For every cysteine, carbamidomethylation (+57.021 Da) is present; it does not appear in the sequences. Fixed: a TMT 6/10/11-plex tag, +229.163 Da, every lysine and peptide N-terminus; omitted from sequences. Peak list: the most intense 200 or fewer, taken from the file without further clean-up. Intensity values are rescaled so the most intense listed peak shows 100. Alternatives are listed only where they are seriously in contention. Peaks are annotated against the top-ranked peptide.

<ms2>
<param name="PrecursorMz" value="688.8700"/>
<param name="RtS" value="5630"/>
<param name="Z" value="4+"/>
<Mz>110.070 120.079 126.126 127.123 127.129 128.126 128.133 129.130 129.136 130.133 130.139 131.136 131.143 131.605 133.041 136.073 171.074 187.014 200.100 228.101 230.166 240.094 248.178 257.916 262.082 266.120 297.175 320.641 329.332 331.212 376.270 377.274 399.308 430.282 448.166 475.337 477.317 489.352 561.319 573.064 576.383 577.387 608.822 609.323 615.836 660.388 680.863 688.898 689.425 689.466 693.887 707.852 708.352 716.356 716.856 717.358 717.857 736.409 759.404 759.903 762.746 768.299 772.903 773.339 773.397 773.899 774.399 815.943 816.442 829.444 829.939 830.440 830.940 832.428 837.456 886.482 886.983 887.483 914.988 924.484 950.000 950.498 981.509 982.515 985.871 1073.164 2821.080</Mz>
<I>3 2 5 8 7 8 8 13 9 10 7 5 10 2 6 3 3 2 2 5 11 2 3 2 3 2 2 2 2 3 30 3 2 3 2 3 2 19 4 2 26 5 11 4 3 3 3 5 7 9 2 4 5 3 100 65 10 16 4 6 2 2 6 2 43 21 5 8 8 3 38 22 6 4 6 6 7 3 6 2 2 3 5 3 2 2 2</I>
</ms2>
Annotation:
mz,ion
376.270,y1 +K
489.352,y2 +L
576.383,y3 +S
736.409,y4 +C
837.456,y5 +T
924.484,y6 +S
981.509,y7 +G
331.212,b1 +T
430.282,b2 +V
561.319,b3 +M
660.388,b4 +V
832.428,b6 +GD
608.822,b9(2+) +RLD
716.856,b11(2+) +TD
773.397,b12(2+) +I
829.939,b13(2+) +L
886.482,b14(2+) +L
914.988,b15(2+) +G
759.903,y12-18(2+)
707.852,b11-18(2+)
708.352,b11-17(2+)
950.000,b16-17(2+)
262.082,internal-TC
133.041,C(cam) immonium
230.166,tag ion
126.126,tag reporter
127.123,tag reporter
127.129,tag reporter
128.126,tag reporter
128.133,tag reporter
129.130,tag reporter
129.136,tag reporter
130.133,tag reporter
130.139,tag reporter
131.136,tag reporter
131.143,tag reporter
377.274,y1 M+1
577.387,y3 M+1
609.323,b9(2+) M+1
717.358,b11(2+) M+1
717.857,b11(2+) M+2
773.899,b12(2+) M+1
774.399,b12(2+) M+2
830.440,b13(2+) M+1
830.940,b13(2+) M+2
886.983,b14(2+) M+1
887.483,b14(2+) M+2
950.498,b16-17(2+) M+1
982.515,y7 M+1
ID: TVMVGDRLDTDILLGSTCSLK (confidence 0.99)
PTMs: only the fixed ones
Calculated mass: 2751.4916 Da
Bond coverage: 16 of 20
Protein match: Glycerol-3-phosphate phosphatase (Pgp, Q8CHP8)
Position in protein: 255-275
Protein's organism: Mus musculus
Measured neutral mass: 2751.451 Da
Residues whose order the peaks leave open: G5-D6, R7-D9, T10-D11

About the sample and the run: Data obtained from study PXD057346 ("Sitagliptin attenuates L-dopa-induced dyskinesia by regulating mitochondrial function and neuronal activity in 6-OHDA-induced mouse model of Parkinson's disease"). The sample originates from Mus musculus. The sample: run type: fraction series; material: striatum; mixed conditions: vehicle + L-dopa and sitagliptin + L-dopa; fraction: fraction 11. The proteins underwent trypsin digestion. For these measurements the instrument was Orbitrap Exploris 240 and fragmentation was done by HCD.